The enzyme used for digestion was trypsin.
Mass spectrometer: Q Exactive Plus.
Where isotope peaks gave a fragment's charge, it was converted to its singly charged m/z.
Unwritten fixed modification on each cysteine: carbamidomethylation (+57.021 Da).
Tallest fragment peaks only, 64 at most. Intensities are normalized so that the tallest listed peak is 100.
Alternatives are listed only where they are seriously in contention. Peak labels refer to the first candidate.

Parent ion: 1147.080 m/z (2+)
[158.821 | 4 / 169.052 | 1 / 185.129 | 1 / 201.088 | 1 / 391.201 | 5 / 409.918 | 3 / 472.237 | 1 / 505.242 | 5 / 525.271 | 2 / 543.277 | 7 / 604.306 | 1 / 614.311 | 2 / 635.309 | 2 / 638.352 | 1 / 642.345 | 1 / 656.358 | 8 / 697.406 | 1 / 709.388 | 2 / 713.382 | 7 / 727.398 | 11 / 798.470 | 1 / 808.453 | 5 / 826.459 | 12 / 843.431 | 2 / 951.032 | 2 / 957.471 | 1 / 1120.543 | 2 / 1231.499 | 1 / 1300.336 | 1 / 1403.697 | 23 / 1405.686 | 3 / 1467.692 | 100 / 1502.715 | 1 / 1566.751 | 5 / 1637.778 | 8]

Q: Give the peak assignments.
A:
- y(3) +PM(+15.99)K, 391.201
- y(4) +N, 505.242
- y(5) +V, 604.306
- y(8) +PAA, 843.431
- y(9) +N, 957.471
- y(10) +Y, 1120.543
- y(13) +PSY, 1467.692
- y(14) +V, 1566.751
- y(15) +A, 1637.778
- b(2) +AL, 185.129
- b(6), 543.277
- b(7) +I, 656.358
- b(8) +A, 727.398
- b(9) +V, 826.459
- y(13)-CH4SO, 1403.697
- b(6)-H2O, 525.271
- b(7)-H2O, 638.352
- b(8)-H2O, 709.388
- b(9)-H2O, 808.453
- a(9), 798.470
- internal AE, 201.088

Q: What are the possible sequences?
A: ALAETGIAVPSYYNPAAVNPM(+15.99)K
Confidence: 99%

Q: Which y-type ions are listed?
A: y3, y4, y5, y8, y9, y10, y13, y14 and y15.

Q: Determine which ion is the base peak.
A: m/z 1467.692 corresponds to y(13), i.e. the last 13 residues (PSYYNPAAVNPMK), charge 1+.

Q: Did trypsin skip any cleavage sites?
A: No.

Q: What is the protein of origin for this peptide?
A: Arginine/serine-rich coiled-coil protein 2 (RSRC2, Q7L4I2), residues 306 to 327.